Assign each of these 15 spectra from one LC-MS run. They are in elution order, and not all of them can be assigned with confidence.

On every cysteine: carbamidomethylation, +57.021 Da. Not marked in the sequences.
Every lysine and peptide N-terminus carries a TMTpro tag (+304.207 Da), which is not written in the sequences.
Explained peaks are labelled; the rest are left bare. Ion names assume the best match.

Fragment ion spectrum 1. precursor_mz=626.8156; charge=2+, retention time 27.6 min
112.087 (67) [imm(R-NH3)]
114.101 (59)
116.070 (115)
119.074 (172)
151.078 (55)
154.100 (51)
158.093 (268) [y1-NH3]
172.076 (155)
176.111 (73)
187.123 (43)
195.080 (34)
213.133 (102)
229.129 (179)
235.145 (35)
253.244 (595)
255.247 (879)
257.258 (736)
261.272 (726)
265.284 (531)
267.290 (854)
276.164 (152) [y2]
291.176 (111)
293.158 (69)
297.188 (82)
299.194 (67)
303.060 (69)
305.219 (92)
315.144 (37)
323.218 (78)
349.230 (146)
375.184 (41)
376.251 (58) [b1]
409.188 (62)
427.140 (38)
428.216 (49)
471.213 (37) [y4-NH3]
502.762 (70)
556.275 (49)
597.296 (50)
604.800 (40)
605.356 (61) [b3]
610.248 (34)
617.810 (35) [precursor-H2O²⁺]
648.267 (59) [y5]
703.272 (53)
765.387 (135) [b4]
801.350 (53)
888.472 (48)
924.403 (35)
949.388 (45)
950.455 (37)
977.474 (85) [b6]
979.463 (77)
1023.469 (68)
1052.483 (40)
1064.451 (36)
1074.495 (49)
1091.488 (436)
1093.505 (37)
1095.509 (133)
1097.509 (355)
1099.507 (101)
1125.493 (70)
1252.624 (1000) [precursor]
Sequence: ATQCPDTR 35%
Observed mass: 1251.617 Da

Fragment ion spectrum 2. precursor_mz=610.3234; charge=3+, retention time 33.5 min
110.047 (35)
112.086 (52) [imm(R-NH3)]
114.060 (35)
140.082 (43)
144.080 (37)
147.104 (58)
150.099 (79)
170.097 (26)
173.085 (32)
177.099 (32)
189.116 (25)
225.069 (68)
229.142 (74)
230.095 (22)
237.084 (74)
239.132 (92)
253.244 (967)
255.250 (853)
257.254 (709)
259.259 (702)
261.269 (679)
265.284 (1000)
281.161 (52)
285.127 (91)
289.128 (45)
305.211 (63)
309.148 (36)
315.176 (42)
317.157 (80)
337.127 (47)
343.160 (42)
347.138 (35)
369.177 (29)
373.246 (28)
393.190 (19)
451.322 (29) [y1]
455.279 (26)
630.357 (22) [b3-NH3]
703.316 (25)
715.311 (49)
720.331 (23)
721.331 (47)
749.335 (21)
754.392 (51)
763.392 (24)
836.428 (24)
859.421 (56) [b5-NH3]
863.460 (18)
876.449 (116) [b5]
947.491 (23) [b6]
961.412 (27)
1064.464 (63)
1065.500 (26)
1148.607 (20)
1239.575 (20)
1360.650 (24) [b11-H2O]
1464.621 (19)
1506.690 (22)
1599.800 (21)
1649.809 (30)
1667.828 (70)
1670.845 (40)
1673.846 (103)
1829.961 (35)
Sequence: REGNDATGDGTK 40%
Observed mass: 1827.948 Da

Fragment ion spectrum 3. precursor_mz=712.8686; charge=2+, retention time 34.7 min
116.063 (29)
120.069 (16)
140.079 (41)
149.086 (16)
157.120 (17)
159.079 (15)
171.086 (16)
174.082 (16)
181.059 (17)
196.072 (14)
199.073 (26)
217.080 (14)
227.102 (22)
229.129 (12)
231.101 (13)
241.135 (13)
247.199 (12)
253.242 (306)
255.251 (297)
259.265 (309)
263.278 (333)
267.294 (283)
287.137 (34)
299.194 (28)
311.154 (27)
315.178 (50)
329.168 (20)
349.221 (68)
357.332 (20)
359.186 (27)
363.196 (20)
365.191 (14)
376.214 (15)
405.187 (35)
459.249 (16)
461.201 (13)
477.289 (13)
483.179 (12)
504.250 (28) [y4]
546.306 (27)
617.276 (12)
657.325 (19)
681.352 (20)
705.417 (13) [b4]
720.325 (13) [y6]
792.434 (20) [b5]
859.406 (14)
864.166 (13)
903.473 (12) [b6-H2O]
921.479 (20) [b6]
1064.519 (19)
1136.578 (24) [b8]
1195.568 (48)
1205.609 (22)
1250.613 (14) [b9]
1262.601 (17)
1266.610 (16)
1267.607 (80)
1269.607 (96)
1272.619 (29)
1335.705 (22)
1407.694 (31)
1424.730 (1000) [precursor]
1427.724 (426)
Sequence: ATEVSEQSNR 65%
Observed mass: 1423.723 Da

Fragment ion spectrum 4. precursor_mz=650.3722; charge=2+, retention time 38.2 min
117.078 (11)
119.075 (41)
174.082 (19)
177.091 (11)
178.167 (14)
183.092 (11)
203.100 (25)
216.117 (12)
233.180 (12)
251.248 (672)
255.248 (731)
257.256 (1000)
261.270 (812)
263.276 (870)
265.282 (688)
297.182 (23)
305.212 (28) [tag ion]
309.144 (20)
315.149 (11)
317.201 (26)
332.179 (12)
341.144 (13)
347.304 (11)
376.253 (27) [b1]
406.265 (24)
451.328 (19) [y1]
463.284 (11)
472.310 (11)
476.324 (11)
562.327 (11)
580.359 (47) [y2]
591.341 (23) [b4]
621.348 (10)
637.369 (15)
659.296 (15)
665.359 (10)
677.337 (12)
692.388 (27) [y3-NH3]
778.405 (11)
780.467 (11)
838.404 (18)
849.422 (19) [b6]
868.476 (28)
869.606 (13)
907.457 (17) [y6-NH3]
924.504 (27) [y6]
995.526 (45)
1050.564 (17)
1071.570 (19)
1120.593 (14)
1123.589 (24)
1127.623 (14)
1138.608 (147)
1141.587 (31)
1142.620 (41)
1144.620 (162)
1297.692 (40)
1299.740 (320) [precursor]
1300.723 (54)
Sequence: AGSAEEK 35%
Observed mass: 1298.730 Da

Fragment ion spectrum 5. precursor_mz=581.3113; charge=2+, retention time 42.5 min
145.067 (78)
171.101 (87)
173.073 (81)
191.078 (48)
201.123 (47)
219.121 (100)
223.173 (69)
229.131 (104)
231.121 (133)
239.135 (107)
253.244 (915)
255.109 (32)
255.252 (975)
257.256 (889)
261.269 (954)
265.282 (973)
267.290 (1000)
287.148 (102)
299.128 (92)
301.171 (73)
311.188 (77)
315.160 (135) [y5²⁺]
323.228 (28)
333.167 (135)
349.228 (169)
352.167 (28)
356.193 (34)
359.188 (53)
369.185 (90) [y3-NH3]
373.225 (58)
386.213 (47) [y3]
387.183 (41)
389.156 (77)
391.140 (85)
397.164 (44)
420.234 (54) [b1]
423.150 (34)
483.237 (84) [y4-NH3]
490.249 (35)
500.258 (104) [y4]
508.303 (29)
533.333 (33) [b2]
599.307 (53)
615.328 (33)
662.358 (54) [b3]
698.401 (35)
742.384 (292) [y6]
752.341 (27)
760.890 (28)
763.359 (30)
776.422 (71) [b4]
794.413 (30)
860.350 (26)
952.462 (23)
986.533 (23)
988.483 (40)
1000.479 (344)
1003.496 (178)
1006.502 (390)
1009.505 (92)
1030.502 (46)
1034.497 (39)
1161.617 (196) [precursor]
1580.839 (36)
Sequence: DIENPNR 30%
Observed mass: 1160.608 Da

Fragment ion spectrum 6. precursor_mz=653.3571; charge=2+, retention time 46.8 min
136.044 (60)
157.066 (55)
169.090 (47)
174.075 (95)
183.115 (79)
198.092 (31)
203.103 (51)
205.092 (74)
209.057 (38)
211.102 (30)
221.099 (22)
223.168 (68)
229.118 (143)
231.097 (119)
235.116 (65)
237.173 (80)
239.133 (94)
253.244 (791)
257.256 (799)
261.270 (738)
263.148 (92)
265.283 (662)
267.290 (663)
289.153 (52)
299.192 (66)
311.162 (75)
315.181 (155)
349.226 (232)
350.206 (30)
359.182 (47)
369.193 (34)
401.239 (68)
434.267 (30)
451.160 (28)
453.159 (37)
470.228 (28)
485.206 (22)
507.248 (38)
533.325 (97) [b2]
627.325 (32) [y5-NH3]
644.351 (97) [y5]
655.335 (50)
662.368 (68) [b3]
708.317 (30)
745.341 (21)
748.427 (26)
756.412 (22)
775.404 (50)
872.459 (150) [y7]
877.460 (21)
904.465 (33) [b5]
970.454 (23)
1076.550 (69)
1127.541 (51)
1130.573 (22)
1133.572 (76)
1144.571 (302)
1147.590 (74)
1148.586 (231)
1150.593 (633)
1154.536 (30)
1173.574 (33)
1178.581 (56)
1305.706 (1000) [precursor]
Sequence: EVENQNLR 40%
Observed mass: 1304.700 Da

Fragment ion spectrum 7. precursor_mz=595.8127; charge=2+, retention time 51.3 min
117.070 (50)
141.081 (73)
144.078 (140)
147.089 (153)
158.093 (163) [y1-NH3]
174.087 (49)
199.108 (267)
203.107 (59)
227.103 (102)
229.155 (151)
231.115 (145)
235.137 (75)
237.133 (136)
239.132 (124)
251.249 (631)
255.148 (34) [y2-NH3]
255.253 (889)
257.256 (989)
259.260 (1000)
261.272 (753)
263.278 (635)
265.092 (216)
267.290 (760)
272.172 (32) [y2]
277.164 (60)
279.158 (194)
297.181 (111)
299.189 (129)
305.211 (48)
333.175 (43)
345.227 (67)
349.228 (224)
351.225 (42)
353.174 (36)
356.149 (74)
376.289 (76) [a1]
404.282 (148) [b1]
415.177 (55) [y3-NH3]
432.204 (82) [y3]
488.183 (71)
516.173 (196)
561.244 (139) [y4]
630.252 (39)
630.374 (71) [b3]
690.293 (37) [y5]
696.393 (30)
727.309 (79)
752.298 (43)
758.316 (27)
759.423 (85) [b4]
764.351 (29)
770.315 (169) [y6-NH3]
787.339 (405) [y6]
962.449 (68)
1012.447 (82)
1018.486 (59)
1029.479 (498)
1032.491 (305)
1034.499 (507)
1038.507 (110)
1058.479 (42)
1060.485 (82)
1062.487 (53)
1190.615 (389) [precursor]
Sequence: VPEECPR 85%
PTMs: only the fixed ones
Precursor mass error: +1.9 ppm
Intensity explained: 15%
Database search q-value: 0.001
Protein: peptidylprolyl isomerase (Fkbp9, G3HMQ0)
Observed mass: 1189.611 Da
Stretches of unproven order: P6-R7

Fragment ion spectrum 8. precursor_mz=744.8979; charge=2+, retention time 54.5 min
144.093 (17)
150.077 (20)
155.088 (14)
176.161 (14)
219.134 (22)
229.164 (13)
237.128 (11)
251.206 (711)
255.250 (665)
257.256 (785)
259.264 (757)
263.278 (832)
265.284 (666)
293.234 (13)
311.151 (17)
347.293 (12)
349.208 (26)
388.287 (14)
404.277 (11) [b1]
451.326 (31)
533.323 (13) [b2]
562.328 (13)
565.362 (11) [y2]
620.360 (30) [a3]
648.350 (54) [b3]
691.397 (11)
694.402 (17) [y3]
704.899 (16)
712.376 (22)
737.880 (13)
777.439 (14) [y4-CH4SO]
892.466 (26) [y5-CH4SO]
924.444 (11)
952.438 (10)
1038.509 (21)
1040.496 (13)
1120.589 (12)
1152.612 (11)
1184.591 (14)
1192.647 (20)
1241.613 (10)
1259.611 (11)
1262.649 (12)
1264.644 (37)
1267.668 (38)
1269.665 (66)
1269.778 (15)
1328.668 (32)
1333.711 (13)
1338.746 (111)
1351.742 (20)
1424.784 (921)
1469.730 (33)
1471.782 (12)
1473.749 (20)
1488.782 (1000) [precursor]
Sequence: VEDM[Oxidation]ENK 80%
Observed mass: 1487.781 Da

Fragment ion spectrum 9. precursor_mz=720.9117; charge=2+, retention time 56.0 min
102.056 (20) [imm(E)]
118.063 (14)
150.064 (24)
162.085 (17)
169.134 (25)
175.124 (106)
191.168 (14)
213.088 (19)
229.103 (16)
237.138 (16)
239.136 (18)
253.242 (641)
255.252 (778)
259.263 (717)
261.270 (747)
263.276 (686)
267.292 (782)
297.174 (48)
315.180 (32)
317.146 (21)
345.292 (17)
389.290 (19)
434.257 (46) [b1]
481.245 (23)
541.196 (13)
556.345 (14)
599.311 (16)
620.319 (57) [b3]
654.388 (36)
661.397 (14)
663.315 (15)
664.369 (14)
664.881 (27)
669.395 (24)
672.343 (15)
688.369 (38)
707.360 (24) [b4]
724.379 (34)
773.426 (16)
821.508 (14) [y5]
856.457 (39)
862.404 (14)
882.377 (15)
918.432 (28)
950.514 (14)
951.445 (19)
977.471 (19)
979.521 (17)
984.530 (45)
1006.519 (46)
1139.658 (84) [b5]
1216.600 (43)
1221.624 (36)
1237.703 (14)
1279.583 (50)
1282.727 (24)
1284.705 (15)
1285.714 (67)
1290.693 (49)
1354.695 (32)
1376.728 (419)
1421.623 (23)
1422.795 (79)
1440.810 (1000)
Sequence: EADSKPVS 40%
Observed mass: 1439.809 Da

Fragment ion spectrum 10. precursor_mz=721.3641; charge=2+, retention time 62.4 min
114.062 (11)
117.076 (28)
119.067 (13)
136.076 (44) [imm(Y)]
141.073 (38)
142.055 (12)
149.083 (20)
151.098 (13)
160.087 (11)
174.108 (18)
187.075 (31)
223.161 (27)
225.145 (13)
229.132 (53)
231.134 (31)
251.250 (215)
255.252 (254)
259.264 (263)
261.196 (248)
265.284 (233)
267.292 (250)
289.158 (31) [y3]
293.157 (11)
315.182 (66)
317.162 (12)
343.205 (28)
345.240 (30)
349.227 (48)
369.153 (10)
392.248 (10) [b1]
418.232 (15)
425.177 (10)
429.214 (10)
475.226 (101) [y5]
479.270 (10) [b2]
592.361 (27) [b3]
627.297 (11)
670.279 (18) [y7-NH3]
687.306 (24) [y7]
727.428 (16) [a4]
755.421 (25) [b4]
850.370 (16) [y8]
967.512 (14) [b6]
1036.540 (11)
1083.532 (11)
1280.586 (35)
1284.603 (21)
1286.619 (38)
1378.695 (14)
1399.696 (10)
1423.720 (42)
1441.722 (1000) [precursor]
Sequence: SSLYPDGEGGR 80%
Observed mass: 1440.714 Da

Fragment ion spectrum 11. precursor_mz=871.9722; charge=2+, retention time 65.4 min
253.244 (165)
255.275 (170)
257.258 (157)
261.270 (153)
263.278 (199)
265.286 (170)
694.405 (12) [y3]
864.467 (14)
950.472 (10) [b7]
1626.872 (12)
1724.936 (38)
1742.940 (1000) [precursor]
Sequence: GGTSDVEVNEK 60%
Observed mass: 1741.930 Da

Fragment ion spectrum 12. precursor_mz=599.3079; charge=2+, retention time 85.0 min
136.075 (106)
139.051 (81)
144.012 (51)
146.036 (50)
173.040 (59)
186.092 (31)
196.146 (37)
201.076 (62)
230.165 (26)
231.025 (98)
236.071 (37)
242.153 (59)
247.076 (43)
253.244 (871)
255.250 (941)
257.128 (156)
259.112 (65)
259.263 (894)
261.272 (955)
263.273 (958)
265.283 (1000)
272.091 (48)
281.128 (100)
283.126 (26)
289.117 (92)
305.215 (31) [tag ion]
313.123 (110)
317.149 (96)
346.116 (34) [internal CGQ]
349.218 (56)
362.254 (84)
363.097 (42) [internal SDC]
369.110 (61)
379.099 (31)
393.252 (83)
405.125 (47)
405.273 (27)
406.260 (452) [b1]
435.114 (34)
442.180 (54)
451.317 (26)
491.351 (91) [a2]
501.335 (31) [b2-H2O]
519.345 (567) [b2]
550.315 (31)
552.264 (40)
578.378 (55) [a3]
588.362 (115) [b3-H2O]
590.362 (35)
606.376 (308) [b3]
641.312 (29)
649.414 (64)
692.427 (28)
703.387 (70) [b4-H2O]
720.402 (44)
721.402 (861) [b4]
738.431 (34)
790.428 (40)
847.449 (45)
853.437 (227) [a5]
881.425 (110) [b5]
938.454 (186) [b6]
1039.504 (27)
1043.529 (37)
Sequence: TISDCGQL 95%
PTMs: only the fixed ones
Precursor mass error: -1.6 ppm
Intensity explained: 28%
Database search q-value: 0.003
Observed mass: 1196.601 Da
Stretches of unproven order: Q7-L8

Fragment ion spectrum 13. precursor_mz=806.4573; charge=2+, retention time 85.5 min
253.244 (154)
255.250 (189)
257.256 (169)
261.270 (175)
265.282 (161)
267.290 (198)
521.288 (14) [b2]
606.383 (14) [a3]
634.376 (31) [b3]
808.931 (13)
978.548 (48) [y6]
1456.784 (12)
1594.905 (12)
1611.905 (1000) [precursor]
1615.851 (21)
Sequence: DTLPSEVDK 60%
Observed mass: 1610.900 Da

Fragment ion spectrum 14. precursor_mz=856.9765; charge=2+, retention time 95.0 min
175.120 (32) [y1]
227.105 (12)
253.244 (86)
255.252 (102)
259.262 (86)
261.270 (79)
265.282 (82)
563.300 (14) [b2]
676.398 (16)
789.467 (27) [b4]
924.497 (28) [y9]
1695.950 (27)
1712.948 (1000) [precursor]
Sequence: EELLPGQPEAVAR 90%
PTMs: only the fixed ones
Precursor mass error: -2.6 ppm
Intensity explained: 69%
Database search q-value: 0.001
Protein: Glutathione synthetase (Gss, G3HAP7)
Observed mass: 1711.938 Da
Stretches of unproven order: E1-E2, P5-A12

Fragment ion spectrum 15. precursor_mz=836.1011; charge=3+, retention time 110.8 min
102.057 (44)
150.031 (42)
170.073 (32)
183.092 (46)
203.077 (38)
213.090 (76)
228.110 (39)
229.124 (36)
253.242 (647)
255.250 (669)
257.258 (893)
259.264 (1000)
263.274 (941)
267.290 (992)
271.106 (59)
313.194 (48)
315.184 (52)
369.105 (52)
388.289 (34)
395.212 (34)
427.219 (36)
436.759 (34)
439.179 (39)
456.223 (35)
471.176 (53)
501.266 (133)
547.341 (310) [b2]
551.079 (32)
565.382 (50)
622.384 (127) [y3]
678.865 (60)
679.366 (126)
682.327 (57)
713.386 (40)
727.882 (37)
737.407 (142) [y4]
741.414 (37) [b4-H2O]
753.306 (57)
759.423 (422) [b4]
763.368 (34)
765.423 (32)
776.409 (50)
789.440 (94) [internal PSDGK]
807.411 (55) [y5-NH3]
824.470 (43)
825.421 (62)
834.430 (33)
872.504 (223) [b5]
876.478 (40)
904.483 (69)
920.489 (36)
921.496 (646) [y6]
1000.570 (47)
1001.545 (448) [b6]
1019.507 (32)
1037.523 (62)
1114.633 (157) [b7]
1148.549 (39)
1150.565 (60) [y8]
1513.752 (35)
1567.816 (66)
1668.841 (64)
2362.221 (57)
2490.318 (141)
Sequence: LEPDLELNQNDPSDGKN 99%
PTMs: only the fixed ones
Precursor mass error: -1.2 ppm
Intensity explained: 27%
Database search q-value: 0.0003
Observed mass: 2505.281 Da
Stretches of unproven order: L1-E2, P3-D4, N8-Q9, N10-D11, P12-S13, G15-N17

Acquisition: Origin (species): Cricetulus griseus. Sample details: run type: fraction series; strain: CHO-K1 GS; material: cells; extract: tryptic peptides, high pH reversed-phase fraction; fraction: fraction 1. The peptides result from digestion with trypsin. Acquisition instrument: timsTOF Pro.